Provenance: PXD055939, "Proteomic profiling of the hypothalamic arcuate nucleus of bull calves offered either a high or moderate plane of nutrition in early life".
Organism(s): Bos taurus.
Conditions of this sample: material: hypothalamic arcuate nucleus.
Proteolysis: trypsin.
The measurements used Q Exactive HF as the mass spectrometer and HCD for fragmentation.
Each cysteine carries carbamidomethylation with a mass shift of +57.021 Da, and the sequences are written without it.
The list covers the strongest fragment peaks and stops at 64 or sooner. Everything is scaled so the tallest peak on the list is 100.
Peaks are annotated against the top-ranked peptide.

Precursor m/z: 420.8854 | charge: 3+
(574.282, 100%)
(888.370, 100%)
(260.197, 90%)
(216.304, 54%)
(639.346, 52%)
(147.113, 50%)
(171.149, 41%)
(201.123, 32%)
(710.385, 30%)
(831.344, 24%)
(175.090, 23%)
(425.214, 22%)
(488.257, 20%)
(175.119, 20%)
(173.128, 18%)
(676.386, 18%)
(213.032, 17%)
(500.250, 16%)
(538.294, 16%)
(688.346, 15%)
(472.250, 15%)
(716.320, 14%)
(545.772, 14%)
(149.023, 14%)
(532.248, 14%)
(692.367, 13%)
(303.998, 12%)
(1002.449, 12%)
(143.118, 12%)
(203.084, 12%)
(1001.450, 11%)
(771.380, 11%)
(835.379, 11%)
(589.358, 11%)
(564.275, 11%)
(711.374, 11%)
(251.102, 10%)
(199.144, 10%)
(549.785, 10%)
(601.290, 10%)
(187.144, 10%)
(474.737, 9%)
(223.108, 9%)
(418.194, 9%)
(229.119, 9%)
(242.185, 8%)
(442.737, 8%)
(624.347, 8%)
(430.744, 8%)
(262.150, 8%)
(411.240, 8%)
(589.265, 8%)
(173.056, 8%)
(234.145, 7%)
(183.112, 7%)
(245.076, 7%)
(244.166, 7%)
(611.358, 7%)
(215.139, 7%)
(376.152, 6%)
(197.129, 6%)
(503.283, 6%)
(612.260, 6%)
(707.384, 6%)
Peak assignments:
- 143.118: a2
- 147.113: y1
- 242.185: y2-H2O
- 260.197: y2
- 430.744: y7^2
- 472.250: internal VRTD
- 488.257: y8^2
- 545.772: y9^2
- 574.282: y10^2
- 1001.450: b9
- 1002.449: b9 13C
ID: LGDDEVRTDLK, probability 99%
Modified residues: none
Mass error: -1.1 ppm
Share of listed intensity explained: 29%
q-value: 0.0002
Taxon: Bos taurus
Measured neutral mass: 1259.634 Da
Order taken from the database: E5-D9